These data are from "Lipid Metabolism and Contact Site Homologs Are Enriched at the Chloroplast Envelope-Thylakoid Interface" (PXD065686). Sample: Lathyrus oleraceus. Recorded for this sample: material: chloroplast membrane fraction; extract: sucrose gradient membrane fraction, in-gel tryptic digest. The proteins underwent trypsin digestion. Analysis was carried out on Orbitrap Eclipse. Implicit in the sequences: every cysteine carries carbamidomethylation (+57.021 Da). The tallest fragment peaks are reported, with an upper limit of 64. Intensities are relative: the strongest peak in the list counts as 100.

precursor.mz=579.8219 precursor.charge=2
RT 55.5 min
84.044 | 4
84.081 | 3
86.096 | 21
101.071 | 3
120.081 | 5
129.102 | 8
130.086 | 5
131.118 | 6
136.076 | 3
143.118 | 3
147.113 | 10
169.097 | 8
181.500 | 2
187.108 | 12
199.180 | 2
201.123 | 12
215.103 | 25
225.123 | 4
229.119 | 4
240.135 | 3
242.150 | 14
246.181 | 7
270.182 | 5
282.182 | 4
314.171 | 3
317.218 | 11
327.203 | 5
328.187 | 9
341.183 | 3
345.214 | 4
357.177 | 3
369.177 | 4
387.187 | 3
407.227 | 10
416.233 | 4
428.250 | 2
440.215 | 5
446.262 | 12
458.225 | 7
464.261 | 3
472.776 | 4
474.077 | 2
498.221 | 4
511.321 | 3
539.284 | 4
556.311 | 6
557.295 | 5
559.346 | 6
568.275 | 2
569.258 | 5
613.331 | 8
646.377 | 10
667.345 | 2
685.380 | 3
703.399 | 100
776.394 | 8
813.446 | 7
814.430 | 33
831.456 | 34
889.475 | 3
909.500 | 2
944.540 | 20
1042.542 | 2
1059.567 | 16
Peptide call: VDLQGSIEAVK
Estimated probability: 0.99
Mods: none
Elemental formula: C50H87N13O18
Calculated monoisotopic mass: 1157.6292 Da
Precursor error: +0.0 ppm
Taxon: Pisum sativum
Fragment assignments:
84.044 | 4 "E-H2O immonium"
84.081 | 3 "K-NH3 immonium"
86.096 | 21 "L/I immonium"
101.071 | 3 "Q immonium"
120.081 | 5 "none"
129.102 | 8 "y1-H2O"
130.086 | 5 "y1-NH3"
131.118 | 6 "none"
136.076 | 3 "none"
143.118 | 3 "none"
147.113 | 10 "y1"
169.097 | 8 "none"
181.500 | 2 "none"
187.108 | 12 "a2"
199.180 | 2 "none"
201.123 | 12 "int(SI)"
215.103 | 25 "b2"
225.123 | 4 "none"
229.119 | 4 "int(DL)"
240.135 | 3 "none"
242.150 | 14 "int(LQ)"
246.181 | 7 "y2"
270.182 | 5 "none"
282.182 | 4 "none"
314.171 | 3 "int(IEA)"
317.218 | 11 "y3"
327.203 | 5 "none"
328.187 | 9 "b3"
341.183 | 3 "none"
345.214 | 4 "none"
357.177 | 3 "int(DLQ)"
369.177 | 4 "none"
387.187 | 3 "int(GSIE)"
407.227 | 10 "y8-H2O++"
416.233 | 4 "y8++"
428.250 | 2 "y4-H2O"
440.215 | 5 "none"
446.262 | 12 "y4"
458.225 | 7 "none"
464.261 | 3 "y9-NH3++"
472.776 | 4 "y9++"
474.077 | 2 "none"
498.221 | 4 "none"
511.321 | 3 "none"
539.284 | 4 "none"
556.311 | 6 "none"
557.295 | 5 "none"
559.346 | 6 "y5"
568.275 | 2 "none"
569.258 | 5 "none"
613.331 | 8 "none"
646.377 | 10 "y6"
667.345 | 2 "none"
685.380 | 3 "none"
703.399 | 100 "y7"
776.394 | 8 "none"
813.446 | 7 "y8-H2O"
814.430 | 33 "y8-NH3"
831.456 | 34 "y8"
889.475 | 3 "none"
909.500 | 2 "none"
944.540 | 20 "y9"
1042.542 | 2 "y10-NH3"
1059.567 | 16 "y10"